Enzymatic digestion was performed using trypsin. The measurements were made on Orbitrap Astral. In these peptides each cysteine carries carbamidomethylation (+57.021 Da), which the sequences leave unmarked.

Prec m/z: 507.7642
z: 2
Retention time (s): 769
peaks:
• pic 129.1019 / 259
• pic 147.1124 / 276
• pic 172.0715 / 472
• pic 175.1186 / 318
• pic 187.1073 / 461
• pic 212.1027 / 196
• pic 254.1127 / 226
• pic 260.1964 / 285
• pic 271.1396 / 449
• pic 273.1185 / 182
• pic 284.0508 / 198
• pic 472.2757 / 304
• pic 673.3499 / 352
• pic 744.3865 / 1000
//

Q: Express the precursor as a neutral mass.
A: That works out to 1013.514 Da: (m/z − 1.00728) × 2.

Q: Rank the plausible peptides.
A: NGVASNPDLK (99%)

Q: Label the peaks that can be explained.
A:
147.11  y1 +K
260.20  y2 +L
472.28  y4 +PD
673.35  y6 +SN
744.39  y7 +A
172.07  b2 +NG
271.14  b3 +V
129.10  y1-H2O
254.11  b3-NH3
212.10  internal NP
273.12  internal ASN